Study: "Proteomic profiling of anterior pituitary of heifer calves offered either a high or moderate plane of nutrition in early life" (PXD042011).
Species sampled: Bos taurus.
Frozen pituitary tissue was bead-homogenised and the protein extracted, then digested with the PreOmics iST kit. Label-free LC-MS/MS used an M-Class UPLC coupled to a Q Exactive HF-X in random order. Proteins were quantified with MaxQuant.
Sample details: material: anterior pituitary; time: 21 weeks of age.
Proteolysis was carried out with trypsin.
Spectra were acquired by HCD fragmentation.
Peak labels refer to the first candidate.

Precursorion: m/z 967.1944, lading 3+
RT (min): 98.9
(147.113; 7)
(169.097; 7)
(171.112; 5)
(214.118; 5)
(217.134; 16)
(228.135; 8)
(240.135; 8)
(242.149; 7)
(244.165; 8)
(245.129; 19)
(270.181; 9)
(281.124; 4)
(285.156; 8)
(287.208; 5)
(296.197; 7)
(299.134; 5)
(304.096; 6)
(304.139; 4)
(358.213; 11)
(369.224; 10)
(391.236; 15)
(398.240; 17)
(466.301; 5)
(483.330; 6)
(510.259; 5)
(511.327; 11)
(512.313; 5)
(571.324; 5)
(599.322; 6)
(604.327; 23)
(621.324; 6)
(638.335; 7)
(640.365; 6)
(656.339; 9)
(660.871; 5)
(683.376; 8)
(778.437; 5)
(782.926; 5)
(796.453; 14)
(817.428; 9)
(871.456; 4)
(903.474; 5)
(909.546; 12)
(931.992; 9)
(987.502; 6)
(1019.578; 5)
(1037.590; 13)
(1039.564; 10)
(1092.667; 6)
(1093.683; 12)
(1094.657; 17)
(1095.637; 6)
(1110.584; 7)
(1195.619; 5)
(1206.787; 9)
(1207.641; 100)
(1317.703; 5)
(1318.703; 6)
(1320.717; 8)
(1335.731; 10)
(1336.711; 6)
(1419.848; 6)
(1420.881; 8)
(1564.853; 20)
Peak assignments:
147.113,y1 +K
391.236,y3 +PF
621.324,y5 +TE
871.456,y7 +HL
1039.564,y9 +AP
1110.584,y10 +A
1207.641,y11 +P
604.327,y11^2
1320.717,y12 +L
660.871,y12^2
1564.853,y14 +PF
782.926,y14^2
903.474,y17^2 +PGS
931.992,y18^2 +G
171.112,b2 +LG
270.181,b3 +V
398.240,b4 +Q
511.327,b5 +L
683.376,b7 +GD
796.453,b8 +L
909.546,b9 +L
1037.590,b10 +Q
1335.731,b14
817.428,y15-H2O^2
987.502,y19-NH3^2
778.437,b8-H2O
1019.578,b10-H2O
1317.703,b14-H2O
1318.703,b14-NH3
483.330,a5
169.097,int. PA
217.134,int. PF-CO
228.135,int. VQ
240.135,int. PAA
242.149,int. QL
245.129,int. PF
285.156,int. GVQ
299.134,int. GPGS
358.213,int. PFL
599.322,int. PGSPFL
Peptide matches:
1. LGVQLGDLLQGPGSPFLPAAPHLTEPFK (confident)
Molecular formula: C136H211N33O37 | Calculated mass: 2898.5644 Da | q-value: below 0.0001 | Protein: Protein tyrosine phosphatase receptor type N2 (PTPRN2, F1MDF8) | Protein positions: 389-416 | Precursor neutral mass: 2898.561 Da